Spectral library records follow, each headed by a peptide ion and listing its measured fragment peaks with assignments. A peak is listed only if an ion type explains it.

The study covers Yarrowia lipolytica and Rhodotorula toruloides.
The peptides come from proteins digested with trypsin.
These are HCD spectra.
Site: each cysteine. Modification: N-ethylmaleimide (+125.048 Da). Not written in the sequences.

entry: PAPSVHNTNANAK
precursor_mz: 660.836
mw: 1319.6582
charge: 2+
peak_mz: [576.790,869.420,612.309,1152.573,732.362,141.101,169.096,568.279,567.785,1055.523,652.320,266.148,435.214,434.238,218.148,528.263,618.316,968.486,651.829,147.111,421.217,185.091,589.307,332.191,129.101,484.747,587.781,1103.521,110.070,552.263,517.269,284.159,353.179,1174.553,989.464,1135.547,335.169,452.248,167.080,130.085,519.258,403.226,852.395,703.351,603.797,1223.607]
intensity: [100,19,15,12,10,8,7,7,5,5,4,4,4,4,4,4,4,3,3,3,3,2,2,2,2,2,2,2,2,2,2,2,2,2,2,2,2,2,1,1,1,1,1,1,1,1]
label: ["y11^2","y8","y12^2","y11","y7","a2","b2","y11-NH3^2","y11-H2O^2","y10","prec-NH3^2","b3","y8^2","b5-H2O","y2","y10^2","y6","y9","prec-H2O^2","y1","internal PSVH","internal PS","b6","y3","y1-H2O","y9^2","b12^2","b11","H immonium","b11^2","y5","internal PSV","b4","b12","b10","y11-NH3","b4-H2O","b5","internal PS-H2O","y1-NH3","y10-H2O^2","y4","y8-NH3","b7","y12-NH3^2","y12"]
Assignment confidence: confident

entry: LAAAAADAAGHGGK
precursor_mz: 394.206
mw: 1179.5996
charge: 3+
peak_mz: [147.112,129.101,712.337,130.085,783.375,157.132,185.128,214.118,597.310,526.276,854.416,455.235,110.070,427.710,398.213,261.154,388.211,765.352,498.750,285.155,463.226,256.170]
intensity: [100,89,86,74,69,66,51,45,44,36,36,33,33,29,27,22,20,20,19,19,18,18]
label: ["y1","y1-H2O","y8","y1-NH3","y9","a2","b2","internal AAA","y7","y6","y10","y5","H immonium","y10^2","y4","y3","prec-H2O^3","y9-H2O","y12^2","internal AAAA","y11^2","b3"]
Assignment confidence: confident

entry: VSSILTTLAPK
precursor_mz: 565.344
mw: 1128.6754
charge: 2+
peak_mz: [743.464,943.579,630.381,1030.613,244.164,187.106,256.128,159.112,173.127,463.289,856.548,369.212,315.202,529.333,169.096,201.122,359.227,129.101,387.223,147.112,372.235,500.311,274.140,185.126,157.132]
intensity: [100,70,65,43,38,34,33,25,19,18,17,16,12,12,11,11,10,9,9,8,6,5,5,4,4]
label: ["y7","y9","y6","y10","y2","b2","b3-H2O","a2","internal SI-CO","y9-H2O^2","y8","b4-H2O","y3","y5","b2-H2O","internal SI","a4","y1-H2O","b4","y1","y7^2","b5","b3","internal LA","internal LA-CO"]
Assignment confidence: confident